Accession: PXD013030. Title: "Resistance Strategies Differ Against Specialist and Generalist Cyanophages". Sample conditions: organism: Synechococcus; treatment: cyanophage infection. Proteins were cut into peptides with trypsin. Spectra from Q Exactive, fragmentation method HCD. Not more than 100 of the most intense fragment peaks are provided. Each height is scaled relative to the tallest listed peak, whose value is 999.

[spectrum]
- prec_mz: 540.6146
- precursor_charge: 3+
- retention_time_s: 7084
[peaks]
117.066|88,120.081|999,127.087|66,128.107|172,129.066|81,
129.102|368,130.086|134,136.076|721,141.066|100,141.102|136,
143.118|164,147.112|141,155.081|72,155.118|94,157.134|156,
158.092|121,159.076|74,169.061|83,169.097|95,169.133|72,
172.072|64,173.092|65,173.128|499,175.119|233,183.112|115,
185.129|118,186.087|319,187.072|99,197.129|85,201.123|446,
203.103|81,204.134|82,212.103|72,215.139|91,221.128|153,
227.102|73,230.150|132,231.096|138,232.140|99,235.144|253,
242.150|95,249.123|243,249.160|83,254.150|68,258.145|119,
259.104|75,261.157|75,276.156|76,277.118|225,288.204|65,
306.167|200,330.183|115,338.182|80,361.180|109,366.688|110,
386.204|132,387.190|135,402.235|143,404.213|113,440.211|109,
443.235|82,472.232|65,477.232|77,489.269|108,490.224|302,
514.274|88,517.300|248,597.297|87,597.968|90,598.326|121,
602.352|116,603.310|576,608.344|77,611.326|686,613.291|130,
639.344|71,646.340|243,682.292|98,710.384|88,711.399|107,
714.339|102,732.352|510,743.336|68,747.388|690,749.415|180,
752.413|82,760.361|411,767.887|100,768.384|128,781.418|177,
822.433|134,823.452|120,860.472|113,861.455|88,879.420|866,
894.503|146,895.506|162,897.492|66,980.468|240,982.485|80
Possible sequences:
- (cam)-SNKPEFITEIQEK, probability 65%
- SNKPE(cam)FITEIQEK, probability 5%
Peak annotations (first sequence): a_1 (117.066), Imm-F (120.081), y_1-18 (129.102), y_1-17 (130.086), y_1 (147.112), y_2-18 (258.145), b_2 (259.104), y_2 (276.156), y_3-18 (386.204), y_3-17 (387.190), y_3 (404.213), y_4 (517.300), b_5 (613.291), y_5 (646.340), b_6-17 (743.336), y_6 (747.388), b_6 (760.361), y_7 (860.472)